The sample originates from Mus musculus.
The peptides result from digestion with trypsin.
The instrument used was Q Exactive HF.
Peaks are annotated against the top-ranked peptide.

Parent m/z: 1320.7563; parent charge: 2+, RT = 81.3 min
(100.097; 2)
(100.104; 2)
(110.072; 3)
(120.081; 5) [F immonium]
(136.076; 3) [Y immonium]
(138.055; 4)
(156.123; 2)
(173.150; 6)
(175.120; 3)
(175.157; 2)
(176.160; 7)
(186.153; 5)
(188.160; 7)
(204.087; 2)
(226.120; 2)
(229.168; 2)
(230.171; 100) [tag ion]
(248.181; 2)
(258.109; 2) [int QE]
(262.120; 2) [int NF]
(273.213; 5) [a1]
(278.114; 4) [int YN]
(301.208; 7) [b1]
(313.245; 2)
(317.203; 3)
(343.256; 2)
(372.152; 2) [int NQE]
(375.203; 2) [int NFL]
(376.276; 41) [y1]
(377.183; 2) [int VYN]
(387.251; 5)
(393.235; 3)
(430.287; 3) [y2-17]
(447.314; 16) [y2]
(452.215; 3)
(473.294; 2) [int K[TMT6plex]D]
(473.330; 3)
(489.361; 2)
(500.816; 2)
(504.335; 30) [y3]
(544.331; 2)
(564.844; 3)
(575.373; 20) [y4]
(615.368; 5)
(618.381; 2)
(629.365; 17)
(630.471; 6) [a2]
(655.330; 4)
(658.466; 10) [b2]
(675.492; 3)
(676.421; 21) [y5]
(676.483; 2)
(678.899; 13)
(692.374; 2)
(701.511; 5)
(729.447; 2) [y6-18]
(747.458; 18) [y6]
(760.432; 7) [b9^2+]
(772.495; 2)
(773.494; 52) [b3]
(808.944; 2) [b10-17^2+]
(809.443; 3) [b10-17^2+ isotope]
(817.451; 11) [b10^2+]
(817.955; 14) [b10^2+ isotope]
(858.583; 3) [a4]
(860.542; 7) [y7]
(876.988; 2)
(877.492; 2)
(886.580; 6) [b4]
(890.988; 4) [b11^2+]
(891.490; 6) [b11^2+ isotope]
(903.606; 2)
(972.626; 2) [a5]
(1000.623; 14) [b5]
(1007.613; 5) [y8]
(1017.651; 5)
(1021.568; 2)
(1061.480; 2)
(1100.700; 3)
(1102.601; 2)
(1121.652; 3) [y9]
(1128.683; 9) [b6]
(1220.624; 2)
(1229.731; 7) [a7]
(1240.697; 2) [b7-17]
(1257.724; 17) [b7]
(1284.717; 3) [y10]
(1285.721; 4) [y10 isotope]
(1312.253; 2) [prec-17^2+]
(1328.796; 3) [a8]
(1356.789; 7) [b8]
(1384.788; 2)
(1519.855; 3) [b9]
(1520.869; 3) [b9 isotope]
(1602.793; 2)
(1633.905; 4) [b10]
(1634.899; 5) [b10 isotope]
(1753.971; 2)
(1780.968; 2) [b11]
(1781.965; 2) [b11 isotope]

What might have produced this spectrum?
[TMT6plex]-AK[TMT6plex]DINQEVYNFLATAGAK[TMT6plex], probability 0.99

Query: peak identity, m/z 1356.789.
m/z 1356.789 corresponds to b8, i.e. the first 8 residues (AKDINQEV), charge 1+.

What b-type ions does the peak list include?
b1, b2, b3, b4, b5, b6, b7, b8, b9, b10 and b11.

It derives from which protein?
Aconitate hydratase, mitochondrial (Aco2, Q99KI0), residues 143 to 160.